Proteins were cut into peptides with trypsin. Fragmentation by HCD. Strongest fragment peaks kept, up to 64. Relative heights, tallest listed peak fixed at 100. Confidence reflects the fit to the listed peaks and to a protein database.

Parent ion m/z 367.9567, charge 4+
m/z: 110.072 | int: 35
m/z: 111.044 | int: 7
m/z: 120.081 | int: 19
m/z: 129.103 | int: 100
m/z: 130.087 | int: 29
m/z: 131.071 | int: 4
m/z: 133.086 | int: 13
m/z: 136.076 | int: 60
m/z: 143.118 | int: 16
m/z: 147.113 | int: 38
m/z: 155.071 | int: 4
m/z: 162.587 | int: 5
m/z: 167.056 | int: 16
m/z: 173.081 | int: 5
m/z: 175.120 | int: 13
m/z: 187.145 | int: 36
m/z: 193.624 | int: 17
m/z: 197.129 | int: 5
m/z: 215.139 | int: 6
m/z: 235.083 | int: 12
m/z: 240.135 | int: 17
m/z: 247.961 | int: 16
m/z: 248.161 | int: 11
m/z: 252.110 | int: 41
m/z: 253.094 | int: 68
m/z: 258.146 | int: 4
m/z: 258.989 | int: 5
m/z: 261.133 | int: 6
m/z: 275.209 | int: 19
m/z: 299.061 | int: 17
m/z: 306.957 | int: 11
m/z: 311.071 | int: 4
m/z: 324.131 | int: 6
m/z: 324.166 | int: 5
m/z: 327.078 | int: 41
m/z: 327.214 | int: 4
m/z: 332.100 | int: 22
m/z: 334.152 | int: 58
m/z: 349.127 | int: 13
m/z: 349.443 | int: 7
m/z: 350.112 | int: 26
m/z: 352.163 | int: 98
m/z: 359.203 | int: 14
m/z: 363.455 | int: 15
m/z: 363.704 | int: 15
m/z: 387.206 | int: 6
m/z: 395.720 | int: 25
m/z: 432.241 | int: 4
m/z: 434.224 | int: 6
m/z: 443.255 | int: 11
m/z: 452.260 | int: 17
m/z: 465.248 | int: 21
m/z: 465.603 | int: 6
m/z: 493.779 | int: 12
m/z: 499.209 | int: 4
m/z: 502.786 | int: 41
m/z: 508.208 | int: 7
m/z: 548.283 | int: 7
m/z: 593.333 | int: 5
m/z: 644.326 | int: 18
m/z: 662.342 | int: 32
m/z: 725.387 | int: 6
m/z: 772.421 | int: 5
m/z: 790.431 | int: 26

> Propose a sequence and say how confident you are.
* HDVLTLKEEEKK, firm, 99%

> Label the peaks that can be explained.
110.072 [imm(H)], 129.103 [y1-H2O], 130.087 [y1-NH3], 147.113 [y1], 187.145 [int(LT-CO)], 193.624 [y3-H2O²⁺], 197.129 [int(LT-H2O)], 215.139 [int(LT)], 235.083 [b2-H2O], 253.094 [b2], 258.146 [y4-H2O²⁺], 275.209 [y2], 324.166 [a3], 334.152 [b3-H2O], 352.163 [b3], 363.455 [p-H2O⁴⁺], 363.704 [p-NH3⁴⁺], 387.206 [y6-NH3²⁺], 395.720 [y6²⁺], 443.255 [y7-H2O²⁺], 452.260 [y7²⁺], 465.248 [b4], 493.779 [y8-H2O²⁺], 502.786 [y8²⁺], 548.283 [b5-H2O], 644.326 [y5-H2O], 662.342 [y5], 772.421 [y6-H2O], 790.431 [y6]

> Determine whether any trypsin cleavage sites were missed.
Number missed: 2, directly after K7 and K11.